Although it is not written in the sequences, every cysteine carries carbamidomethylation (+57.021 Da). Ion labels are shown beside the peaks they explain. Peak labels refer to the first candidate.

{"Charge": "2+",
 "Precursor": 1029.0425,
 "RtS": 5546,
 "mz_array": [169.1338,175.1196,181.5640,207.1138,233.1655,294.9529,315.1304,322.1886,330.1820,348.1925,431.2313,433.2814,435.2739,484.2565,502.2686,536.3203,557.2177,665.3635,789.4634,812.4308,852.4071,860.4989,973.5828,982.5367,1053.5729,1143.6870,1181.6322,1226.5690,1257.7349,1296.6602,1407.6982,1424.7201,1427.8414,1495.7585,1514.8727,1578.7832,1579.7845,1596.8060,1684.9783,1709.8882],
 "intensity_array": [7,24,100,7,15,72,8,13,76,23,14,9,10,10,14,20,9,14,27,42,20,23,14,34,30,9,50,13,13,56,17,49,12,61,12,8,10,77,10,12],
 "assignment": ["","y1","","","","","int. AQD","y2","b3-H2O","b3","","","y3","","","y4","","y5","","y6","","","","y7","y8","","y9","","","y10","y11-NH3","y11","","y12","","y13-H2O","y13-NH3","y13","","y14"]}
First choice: LSFITAQDQAK(+42.01)FETLFR
Certainty: 0.99
Runners-up: none close
Modifications: acetylation on K11
Precursor error: +3.6 ppm
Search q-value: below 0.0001
Taxon: Saccharomyces cerevisiae
Residues whose order the peaks leave open: L1-F3

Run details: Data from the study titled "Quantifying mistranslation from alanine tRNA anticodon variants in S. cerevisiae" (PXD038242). The sample is from Saccharomyces cerevisiae. The study measures how much alanine is wrongly incorporated into yeast proteins when cells express one of 57 alanine tRNAs with altered anticodons. Each strain carries a single-copy plasmid with one tRNA variant under doxycycline induction, and the proteome is analysed by LC-MS/MS to detect substitutions of the codon-specified amino acid by alanine. Protease used: trypsin. MS/MS on Orbitrap Eclipse, fragmentation by HCD.